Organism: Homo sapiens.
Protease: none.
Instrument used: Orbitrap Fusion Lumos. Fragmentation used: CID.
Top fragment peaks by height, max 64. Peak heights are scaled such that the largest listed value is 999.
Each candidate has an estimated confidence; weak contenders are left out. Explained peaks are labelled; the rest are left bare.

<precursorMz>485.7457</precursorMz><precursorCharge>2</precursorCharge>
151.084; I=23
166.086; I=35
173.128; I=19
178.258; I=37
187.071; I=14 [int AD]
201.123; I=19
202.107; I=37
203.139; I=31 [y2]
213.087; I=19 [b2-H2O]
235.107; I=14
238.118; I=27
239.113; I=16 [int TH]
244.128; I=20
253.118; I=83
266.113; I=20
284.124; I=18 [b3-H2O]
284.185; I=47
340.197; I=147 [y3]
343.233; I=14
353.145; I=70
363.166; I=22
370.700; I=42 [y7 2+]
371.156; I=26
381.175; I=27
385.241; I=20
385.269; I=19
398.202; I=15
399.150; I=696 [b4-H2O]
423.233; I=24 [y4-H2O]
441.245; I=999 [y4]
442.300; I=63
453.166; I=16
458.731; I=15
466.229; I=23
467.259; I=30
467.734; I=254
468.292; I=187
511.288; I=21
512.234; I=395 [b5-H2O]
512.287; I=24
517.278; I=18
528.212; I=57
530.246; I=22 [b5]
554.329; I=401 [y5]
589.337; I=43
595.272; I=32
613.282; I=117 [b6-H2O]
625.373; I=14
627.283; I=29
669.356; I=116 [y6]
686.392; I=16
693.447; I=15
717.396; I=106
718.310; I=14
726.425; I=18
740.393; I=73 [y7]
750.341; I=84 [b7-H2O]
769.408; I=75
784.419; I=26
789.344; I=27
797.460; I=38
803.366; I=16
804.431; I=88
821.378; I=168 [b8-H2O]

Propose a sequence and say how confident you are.
ETADITHAL (99%)

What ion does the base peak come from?
m/z 441.245, ion y4, the last 4 residues (THAL), charge 1+.